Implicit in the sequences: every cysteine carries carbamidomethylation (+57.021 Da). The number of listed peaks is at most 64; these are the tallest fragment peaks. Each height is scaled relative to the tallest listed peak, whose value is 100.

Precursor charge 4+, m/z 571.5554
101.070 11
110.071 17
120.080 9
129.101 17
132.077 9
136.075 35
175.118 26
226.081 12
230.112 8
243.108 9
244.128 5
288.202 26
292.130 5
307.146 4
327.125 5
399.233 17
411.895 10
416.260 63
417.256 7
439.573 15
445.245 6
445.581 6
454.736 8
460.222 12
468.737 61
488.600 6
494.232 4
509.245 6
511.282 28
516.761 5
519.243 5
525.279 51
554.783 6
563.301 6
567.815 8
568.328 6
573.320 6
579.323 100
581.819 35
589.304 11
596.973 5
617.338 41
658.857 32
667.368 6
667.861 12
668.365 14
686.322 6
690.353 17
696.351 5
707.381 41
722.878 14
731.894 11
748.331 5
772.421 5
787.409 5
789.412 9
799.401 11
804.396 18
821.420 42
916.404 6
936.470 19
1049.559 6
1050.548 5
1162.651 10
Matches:
  KDGTHFLHILATQNQYQLR, 99%
Intensity explained: 77%; Bonds covered: 14 of 18; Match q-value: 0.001; Measured neutral mass: 2282.192 Da; Residues the ladder does not order: K1-D2, G3-F6
Peak assignments: 101.070 is Imm-Q, 110.071 is Imm-H, 120.080 is Imm-F, 136.075 is Imm-Y, 175.118 is y1, 230.112 is internal TQ, 243.108 is internal QN, 244.128 is b2, 288.202 is y2, 292.130 is internal QY, 399.233 is y3-NH3, 411.895 is b11³⁺, 416.260 is y3, 445.581 is b12³⁺, 460.222 is b8-NH3²⁺, 468.737 is b8²⁺, 516.761 is b9-NH3²⁺, 525.279 is b9²⁺, 579.323 is y4, 581.819 is b10²⁺, 617.338 is b11²⁺, 658.857 is b12-H2O²⁺, 667.861 is b12²⁺, 668.365 is b12²⁺ M+1, 686.322 is b6, 690.353 is y5-NH3, 707.381 is y5, 722.878 is b13-H2O²⁺, 731.894 is b13²⁺, 799.401 is b7, 804.396 is y6-NH3, 821.420 is y6, 936.470 is b8, 1049.559 is b9

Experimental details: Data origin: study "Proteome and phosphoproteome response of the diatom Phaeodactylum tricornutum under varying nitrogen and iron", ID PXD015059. Sample details: organism: Phaeodactylum tricornutum; material: cells. Cleavage enzyme: trypsin. Instrument = LTQ Orbitrap Velos.